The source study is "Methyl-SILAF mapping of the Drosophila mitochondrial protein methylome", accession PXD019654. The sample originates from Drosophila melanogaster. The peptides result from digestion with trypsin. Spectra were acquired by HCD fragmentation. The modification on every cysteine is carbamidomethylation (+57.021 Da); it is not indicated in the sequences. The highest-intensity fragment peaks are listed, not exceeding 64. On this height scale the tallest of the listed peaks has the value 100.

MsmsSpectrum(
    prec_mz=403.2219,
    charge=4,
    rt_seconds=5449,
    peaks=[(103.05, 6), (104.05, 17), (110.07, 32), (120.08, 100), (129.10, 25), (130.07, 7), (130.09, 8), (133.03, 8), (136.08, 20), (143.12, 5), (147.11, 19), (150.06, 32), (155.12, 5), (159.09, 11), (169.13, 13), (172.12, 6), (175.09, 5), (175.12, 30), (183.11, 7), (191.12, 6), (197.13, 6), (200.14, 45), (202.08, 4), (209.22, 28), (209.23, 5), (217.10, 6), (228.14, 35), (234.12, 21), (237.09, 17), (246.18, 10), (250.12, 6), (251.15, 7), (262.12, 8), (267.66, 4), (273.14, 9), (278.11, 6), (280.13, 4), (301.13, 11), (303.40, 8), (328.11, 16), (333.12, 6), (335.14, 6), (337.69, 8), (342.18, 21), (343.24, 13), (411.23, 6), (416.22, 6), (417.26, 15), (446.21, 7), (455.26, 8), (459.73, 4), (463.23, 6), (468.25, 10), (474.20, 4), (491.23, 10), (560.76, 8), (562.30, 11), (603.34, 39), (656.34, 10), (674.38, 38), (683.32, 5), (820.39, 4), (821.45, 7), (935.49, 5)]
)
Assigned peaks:
120.08  imm. F
136.08  imm. Y
159.09  imm. W
175.12  y1
335.14  internal-NYG
337.69  y5++
411.23  y6++
417.26  y3
459.73  y7-NH3++
463.23  internal-KNYG
468.25  y7++
562.30  b5
603.34  y4
674.38  y5
821.45  y6
935.49  y7
Likeliest peptide: VKNYGINFAWNKR, near certain
Chemical formula: C75H112N22O18; Theoretical neutral mass: 1608.8525 Da; Error: +3.7 ppm; Intensity explained: 36%; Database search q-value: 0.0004; Taxon: Drosophila melanogaster; Order taken from the database: V1-G5, N11-K12